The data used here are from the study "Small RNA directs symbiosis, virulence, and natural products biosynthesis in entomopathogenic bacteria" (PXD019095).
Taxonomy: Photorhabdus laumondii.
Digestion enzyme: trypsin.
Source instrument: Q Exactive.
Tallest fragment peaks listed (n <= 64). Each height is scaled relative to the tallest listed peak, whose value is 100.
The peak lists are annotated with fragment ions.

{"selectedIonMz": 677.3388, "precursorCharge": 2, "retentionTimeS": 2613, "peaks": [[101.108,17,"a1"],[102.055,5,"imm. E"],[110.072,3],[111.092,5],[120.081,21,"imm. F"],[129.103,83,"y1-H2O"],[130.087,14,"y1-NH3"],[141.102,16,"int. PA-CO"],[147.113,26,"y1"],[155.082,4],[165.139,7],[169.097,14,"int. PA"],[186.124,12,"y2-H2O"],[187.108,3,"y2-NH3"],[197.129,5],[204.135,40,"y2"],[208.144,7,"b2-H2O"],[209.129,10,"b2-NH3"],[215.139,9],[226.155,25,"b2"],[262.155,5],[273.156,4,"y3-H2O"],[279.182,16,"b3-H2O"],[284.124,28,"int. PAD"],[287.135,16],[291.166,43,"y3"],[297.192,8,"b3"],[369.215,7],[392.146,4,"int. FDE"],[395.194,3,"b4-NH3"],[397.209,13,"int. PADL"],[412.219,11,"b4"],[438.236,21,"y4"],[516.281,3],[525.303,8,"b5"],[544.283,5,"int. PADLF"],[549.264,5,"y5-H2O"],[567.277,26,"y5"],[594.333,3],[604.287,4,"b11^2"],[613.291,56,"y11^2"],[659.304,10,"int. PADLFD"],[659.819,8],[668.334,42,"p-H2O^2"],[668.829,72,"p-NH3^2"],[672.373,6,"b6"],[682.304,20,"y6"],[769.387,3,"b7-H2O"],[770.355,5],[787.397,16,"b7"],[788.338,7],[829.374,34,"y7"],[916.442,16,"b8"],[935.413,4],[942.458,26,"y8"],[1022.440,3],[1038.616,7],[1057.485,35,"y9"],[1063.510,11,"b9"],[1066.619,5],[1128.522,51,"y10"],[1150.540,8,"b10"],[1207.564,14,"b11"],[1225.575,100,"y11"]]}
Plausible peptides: {"KPADLFDEFSGK": "99%"}
Modifications: none; Theoretical neutral mass: 1352.6612 Da; Precursor error: +1.3 ppm; Backbone bonds with an ion: 11 of 11; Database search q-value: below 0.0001; From protein: 2-oxoglutarate dehydrogenase E1 component (sucA, A0A6L9JM94); Protein's organism: Photorhabdus laumondii